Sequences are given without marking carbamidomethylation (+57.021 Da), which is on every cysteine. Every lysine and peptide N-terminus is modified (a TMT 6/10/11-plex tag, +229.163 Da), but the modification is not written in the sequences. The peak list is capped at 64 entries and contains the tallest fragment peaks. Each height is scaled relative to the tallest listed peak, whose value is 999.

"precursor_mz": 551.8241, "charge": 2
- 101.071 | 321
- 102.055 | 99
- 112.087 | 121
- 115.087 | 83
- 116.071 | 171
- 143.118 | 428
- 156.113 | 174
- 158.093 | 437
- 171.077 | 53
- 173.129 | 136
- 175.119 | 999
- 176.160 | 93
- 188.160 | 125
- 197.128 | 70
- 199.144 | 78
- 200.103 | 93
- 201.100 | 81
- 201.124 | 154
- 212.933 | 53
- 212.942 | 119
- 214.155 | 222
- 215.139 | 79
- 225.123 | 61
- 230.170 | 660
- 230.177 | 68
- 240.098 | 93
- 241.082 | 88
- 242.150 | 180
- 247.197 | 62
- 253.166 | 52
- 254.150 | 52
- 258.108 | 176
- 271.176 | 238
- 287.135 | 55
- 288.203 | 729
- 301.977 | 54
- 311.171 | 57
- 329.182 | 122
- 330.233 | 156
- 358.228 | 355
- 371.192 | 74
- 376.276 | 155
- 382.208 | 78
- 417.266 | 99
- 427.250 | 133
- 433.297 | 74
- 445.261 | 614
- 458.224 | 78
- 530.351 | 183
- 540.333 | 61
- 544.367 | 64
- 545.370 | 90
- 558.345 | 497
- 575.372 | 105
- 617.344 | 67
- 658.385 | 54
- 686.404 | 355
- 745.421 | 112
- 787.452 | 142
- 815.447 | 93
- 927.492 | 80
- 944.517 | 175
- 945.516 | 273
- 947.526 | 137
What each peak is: 175.119 y1, 288.203 y2, 658.385 y5, 745.421 y6, 358.228 b1, 445.261 b2, 558.345 b3, 686.404 b4, 815.447 b5, 158.093 y1-NH3, 271.176 y2-NH3, 427.250 b2-H2O, 540.333 b3-H2O, 330.233 a1, 417.266 a2, 530.351 a3, 787.452 a5, 173.129 internal SL-CO, 201.124 internal SL, 214.155 internal LQ-CO, 240.098 internal QE-H2O, 242.150 internal LQ, 258.108 internal QE, 311.171 internal SLQ-H2O, 329.182 internal SLQ, 371.192 internal LQE, 458.224 internal SLQE, 101.071 Imm-Q, 102.055 Imm-E, 112.087 Imm-R-NH3, 230.170 tag ion
Proposed peptide: QSLQELR
Estimated confidence: confident, 99%
Modified residues: only the fixed ones
Formula: C44[13C]4H84N13[15N]O15
Theoretical neutral mass: 1101.6345 Da
Error: -0.8 ppm
Intensity explained: 69%
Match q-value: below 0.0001
Measured neutral mass: 1101.634 Da
Residues the ladder does not order: none

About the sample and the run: Sample from Drosophila melanogaster. Sample details: material: whole embryos; time: 3-5 h after egg laying (post-MZT); extract: iPOND streptavidin pull-down of EdU-labelled nascent chromatin; multiplexed conditions: EdU pulse and thymidine chase replicates. Digestion protease: trypsin. The spectra were recorded with HCD fragmentation.